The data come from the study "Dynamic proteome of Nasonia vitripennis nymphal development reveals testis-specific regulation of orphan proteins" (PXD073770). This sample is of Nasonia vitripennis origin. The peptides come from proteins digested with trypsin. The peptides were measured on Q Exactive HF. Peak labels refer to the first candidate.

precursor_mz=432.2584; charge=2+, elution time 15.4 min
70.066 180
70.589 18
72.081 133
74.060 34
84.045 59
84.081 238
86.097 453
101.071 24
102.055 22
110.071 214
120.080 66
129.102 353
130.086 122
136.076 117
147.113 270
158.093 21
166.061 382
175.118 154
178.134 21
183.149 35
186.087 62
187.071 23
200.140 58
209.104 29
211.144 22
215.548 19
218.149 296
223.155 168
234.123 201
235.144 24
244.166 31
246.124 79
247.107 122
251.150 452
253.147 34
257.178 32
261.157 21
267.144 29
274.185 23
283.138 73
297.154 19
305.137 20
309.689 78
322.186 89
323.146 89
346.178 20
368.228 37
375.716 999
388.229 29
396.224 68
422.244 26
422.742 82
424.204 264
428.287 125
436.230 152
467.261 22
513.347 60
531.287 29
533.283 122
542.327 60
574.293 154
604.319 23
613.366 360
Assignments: {"y1 +K": 147.113, "y2 +A": 218.149, "y4 +PI": 428.287, "y5 +N": 542.327, "y6 +A": 613.366, "y7++ +H": 375.716, "b2 +IH": 251.150, "b3 +A": 322.186, "b4 +N": 436.230, "b5 +P": 533.283, "b5++": 267.144, "y1-H2O": 129.102, "y1-NH3": 130.086, "y2-H2O": 200.140, "a2": 223.155, "internal AN-CO": 158.093, "internal PI-CO": 183.149, "internal AN": 186.087, "internal HA": 209.104, "internal PI": 211.144, "internal ANP": 283.138, "internal HAN": 323.146, "internal ANPI": 396.224, "immonium P": 70.066, "immonium K-NH3": 84.081, "immonium L/I": 86.097, "immonium H": 110.071}
Likeliest peptide: IHANPIAK
Est. probability: 99%
PTMs: none
Calculated mass: 862.5025 Da
Error: -0.3 ppm
Explained intensity: 67%
Bond coverage: 7 of 7
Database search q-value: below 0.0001
Protein: AAA+ ATPase domain-containing protein (100117671, A0A7M7IML9)
Residues: 319-326
Neutral mass: 862.502 Da
Order not fixed by the main ion series: none